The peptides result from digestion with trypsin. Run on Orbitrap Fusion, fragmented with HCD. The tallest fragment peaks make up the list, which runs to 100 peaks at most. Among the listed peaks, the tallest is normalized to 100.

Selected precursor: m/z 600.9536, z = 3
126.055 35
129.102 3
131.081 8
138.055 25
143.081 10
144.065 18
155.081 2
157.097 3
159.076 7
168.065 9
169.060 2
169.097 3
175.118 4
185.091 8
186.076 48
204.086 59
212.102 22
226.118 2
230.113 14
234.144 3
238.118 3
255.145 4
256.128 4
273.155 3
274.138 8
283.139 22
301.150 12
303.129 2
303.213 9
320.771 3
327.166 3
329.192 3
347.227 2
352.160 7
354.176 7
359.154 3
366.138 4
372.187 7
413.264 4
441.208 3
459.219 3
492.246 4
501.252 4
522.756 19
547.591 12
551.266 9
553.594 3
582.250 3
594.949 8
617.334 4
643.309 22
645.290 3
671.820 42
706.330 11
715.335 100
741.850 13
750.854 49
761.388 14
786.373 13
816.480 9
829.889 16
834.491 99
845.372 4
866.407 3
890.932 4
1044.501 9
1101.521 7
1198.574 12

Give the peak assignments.
131.08 [int(AS-CO)] | 143.08 [b2] | 155.08 [int(PG)] | 157.10 [int(SP-CO)] | 159.08 [int(AS)] | 175.12 [y1] | 185.09 [int(SP)] | 212.10 [b3-H2O] | 230.11 [b3] | 273.16 [a4] | 283.14 [b4-H2O] | 301.15 [b4] | 303.13 [int(ASGS)] | 303.21 [y2] | 354.18 [b5-H2O] | 372.19 [b5] | 441.21 [b6-H2O] | 459.22 [b6] | 522.76 [y11²⁺] | 551.27 [y12²⁺] | 553.59 [y19³⁺] | 594.95 [precursor-H2O³⁺] | 617.33 [y6] | 643.31 [y14²⁺] | 671.82 [y15²⁺] | 706.33 [y16-H2O²⁺] | 715.34 [y16²⁺] | 741.85 [y17-H2O²⁺] | 750.85 [y17²⁺] | 761.39 [y8] | 786.37 [y18²⁺] | 829.89 [y19²⁺] | 1044.50 [y11] | 1101.52 [y12] | 1198.57 [y13]

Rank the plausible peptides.
AASAASGSPGPGEGSAGGEKR - very strong